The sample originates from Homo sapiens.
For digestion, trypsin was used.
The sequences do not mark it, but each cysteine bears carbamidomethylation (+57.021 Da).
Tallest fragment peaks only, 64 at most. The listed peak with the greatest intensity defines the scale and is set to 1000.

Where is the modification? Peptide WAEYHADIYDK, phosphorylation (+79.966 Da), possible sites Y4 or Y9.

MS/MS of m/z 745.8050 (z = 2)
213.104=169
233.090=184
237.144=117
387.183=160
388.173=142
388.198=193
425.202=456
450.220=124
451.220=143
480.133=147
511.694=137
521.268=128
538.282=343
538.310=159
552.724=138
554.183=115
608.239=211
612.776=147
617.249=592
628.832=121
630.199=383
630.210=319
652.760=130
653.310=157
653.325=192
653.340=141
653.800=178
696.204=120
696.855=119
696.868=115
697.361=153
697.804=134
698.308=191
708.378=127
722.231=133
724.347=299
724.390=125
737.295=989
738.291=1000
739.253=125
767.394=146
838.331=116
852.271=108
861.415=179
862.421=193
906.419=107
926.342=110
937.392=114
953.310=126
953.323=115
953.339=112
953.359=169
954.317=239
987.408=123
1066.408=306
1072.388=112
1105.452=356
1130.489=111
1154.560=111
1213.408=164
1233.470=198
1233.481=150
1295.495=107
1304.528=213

Agreement with y3 at 425.202, y4 at 538.282 and b4 at 630.199 is found for Y4 but not for Y9. Position of the modification: Y4. Written out: WAEY[Phospho]HADIYDK.

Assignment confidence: 99%
Annotated peaks: {"y3": 425.202, "y4-NH3": 521.268, "y4": 538.282, "y8^2+": 552.724, "y9-H2O^2+": 608.239, "y9^2+": 617.249, "b4": 630.199, "y10^2+": 652.760, "y5": 653.310, "y6": 724.347, "precursor-NH3^2+": 737.295, "y7": 861.415, "y7 M+1": 862.421, "b7": 953.323, "b8": 1066.408, "y9": 1233.481, "y10": 1304.528}